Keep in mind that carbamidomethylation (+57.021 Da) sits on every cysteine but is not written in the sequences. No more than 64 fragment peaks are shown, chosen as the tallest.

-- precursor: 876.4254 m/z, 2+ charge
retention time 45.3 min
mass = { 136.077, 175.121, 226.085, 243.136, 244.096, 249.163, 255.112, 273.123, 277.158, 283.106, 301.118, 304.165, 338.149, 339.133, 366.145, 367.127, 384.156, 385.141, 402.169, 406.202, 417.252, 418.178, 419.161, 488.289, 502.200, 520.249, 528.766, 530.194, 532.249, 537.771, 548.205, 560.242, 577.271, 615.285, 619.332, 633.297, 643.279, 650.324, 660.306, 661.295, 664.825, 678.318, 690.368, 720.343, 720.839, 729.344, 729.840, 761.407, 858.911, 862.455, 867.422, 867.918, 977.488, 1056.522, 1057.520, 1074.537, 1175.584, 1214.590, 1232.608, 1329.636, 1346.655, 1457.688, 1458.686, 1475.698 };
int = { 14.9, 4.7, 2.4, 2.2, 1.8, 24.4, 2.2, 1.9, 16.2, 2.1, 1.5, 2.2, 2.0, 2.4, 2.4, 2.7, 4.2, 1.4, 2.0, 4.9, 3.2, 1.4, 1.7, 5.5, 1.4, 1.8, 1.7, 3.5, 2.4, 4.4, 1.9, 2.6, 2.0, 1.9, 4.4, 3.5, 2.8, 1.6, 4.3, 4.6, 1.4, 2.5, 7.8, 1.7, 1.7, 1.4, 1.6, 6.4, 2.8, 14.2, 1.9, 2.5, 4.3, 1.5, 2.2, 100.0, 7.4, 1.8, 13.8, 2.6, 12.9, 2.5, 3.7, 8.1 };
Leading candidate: YLENGTPDTAAMALER
How sure: 99%
Chemical formula: C74H118N20O27S; Error: +9.5 ppm; Cleavages seen: 14 of 15; Organism: Homo sapiens; Neutral mass: 1750.836 Da
Annotation: y1 at 175.121, y2 at 304.165, y3 at 417.252, y4 at 488.289, y5 at 619.332, y6 at 690.368, y7 at 761.407, y8 at 862.455, y9 at 977.488, y10 at 1074.537, y10(2+) at 537.771, y11 at 1175.584, y12 at 1232.608, y13 at 1346.655, y14 at 1475.698, b2 at 277.158, b3 at 406.202, b4 at 520.249, b5 at 577.271, b6 at 678.318, y10-H2O at 1056.522, y10-NH3 at 1057.520, y10-H2O(2+) at 528.766, y12-H2O at 1214.590, y13-NH3 at 1329.636, y13-H2O(2+) at 664.825, y14-H2O at 1457.688, y14-H2O(2+) at 729.344, y14-NH3(2+) at 729.840, b5-NH3 at 560.242, b6-H2O at 660.306, b6-NH3 at 661.295, a2 at 249.163, a6 at 650.324, prec-H2O(2+) at 867.422, prec-NH3(2+) at 867.918, int(EN-H2O) at 226.085, int(LE) at 243.136, int(EN) at 244.096, int(NGT-H2O) at 255.112, int(NGT) at 273.123, int(ENG-H2O) at 283.106, int(ENG) at 301.118, int(ENGT) at 402.169, Imm-Y at 136.077, y14-H2O isotope at 1458.686

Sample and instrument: The sample was taken from Homo sapiens. Method used for fragmentation: HCD.